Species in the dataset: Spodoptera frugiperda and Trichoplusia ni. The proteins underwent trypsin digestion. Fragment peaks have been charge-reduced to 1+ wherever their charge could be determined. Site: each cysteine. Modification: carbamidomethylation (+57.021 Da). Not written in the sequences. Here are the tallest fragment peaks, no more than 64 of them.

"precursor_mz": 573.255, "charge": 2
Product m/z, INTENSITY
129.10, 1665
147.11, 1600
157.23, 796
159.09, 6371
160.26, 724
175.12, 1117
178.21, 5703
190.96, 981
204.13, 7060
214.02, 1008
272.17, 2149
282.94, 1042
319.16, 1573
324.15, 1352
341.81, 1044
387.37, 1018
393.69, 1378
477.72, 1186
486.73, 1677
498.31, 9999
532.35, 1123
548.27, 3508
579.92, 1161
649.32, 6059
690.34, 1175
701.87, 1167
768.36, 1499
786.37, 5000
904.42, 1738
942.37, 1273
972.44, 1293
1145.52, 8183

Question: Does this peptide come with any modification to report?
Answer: Yes, as follows: acetylation on the N-terminus.

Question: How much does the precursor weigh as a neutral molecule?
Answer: (m/z − 1.00728) × 2 = 1144.495 Da.

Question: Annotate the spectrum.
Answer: 147.11 is y1, 204.13 is y2, 319.16 is y3, 548.27 is y5, 649.32 is y6, 786.37 is y7, 393.69 is y7^2+, 972.44 is y8, 486.73 is y8^2+, 942.37 is b7, 129.10 is y1-H2O, 768.36 is y7-H2O, 477.72 is y8-H2O^2+, 324.15 is WH internal, 159.09 is imm. W

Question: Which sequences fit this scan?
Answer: (ac)-MWHTTQDGK
ID confidence: 99%

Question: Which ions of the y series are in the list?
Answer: y1, y2, y3, y5, y6, y7 and y8.

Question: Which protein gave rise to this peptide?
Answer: Uncharacterized protein LOC113496960 (LOC113496960, A0A7E5VV66, Trichoplusia ni), residues 1 to 9.

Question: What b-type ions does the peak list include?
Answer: b7.

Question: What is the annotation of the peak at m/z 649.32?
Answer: m/z 649.32 is labelled y6, which refers to the last 6 residues (TTQDGK), charge 1+.